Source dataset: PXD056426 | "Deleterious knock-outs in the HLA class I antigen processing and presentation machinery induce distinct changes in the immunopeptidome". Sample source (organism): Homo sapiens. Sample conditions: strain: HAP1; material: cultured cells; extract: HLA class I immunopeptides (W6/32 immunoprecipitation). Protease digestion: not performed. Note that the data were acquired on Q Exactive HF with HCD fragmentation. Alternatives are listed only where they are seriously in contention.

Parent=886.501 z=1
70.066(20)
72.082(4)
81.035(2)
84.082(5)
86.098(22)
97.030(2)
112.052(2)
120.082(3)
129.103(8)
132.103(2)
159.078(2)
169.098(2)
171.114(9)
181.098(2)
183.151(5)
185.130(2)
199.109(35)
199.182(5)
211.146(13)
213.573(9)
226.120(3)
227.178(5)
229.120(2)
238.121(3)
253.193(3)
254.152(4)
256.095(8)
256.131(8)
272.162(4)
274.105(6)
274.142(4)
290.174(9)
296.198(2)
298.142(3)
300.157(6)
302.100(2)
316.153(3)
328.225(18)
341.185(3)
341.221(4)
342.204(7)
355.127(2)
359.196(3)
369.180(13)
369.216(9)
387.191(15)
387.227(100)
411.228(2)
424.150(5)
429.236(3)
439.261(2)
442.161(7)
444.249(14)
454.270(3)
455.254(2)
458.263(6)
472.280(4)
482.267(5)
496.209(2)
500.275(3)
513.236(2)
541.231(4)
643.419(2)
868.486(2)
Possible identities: {"ILDSAPTGI": 0.75, "IDSALPSAL": 0.25}
Annotated peaks for the first candidate: 132.103 y1; 290.174 y3; 387.227 y4; 458.263 y5; 227.178 b2; 342.204 b3; 429.236 b4; 500.275 b5; 171.114 y2-18; 272.162 y3-18; 369.216 y4-18; 411.228 b4-18; 482.267 b5-18; 199.182 a2; 472.280 a5; 868.486 precursor-18; 159.078 internal SA; 169.098 internal AP; 181.098 internal PT-18; 199.109 internal PT; 229.120 internal LD; 238.121 internal SAP-18; 256.095 internal DSA-18; 256.131 internal SAP; 274.105 internal DSA; 298.142 internal LDS-18; 316.153 internal LDS; 387.191 internal LDSA; 70.066 Imm-P; 86.098 Imm-L/I